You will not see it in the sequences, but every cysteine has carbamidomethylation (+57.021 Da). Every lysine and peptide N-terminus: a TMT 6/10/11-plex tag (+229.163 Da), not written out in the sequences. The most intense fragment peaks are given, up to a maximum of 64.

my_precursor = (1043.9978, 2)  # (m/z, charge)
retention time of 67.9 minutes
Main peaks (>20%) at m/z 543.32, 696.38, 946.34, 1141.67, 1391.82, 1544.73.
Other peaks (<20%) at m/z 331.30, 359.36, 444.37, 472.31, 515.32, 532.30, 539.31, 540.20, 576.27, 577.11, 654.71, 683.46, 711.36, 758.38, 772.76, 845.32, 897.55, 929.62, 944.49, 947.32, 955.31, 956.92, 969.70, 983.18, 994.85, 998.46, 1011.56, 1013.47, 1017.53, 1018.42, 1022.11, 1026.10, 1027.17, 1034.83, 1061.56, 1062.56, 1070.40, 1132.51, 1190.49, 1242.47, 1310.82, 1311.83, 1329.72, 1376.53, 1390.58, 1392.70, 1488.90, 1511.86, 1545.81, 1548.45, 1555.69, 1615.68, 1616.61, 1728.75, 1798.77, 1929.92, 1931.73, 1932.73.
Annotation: y4 at 532.30, y6 at 758.38, y7 at 845.32, y8 at 946.34, y9 at 1061.56, y10 at 1190.49, y11 at 1376.53, y13 at 1544.73, y13^2 at 772.76, y14 at 1615.68, y15 at 1728.75, b1 at 359.36, b2 at 472.31, b3 at 543.32, b5 at 711.36, b6 at 897.55, b8 at 1141.67, b9 at 1242.47, b10 at 1329.72, b12 at 1555.69, b14 at 1798.77, a1 at 331.30, a2 at 444.37, a5 at 683.46, a7 at 998.46, y8+i at 947.32, y9+i at 1062.56, y13+i at 1545.81, y14+i at 1616.61
Best hit: ELAPAWEDTSPEQDNR
Certainty: 99%
PTMs: only the fixed ones; Calculated mass: 2085.9806 Da; Mass error: +0.2 ppm; Intensity explained: 49%; Cleavages seen: 11 of 15; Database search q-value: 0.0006; Protein's organism: Homo sapiens; Measured neutral mass: 2085.981 Da; Residues the ladder does not order: P4-A5, P11-E12, Q13-D14, N15-R16

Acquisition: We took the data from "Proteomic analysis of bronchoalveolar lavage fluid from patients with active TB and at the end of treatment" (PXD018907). The analysed material came from Homo sapiens. The proteins had been digested by trypsin. The peptide ions were fragmented by CID; the mass spectrometer was Orbitrap Fusion Lumos. Low-resolution MS/MS; allow 0.5 m/z on fragment masses.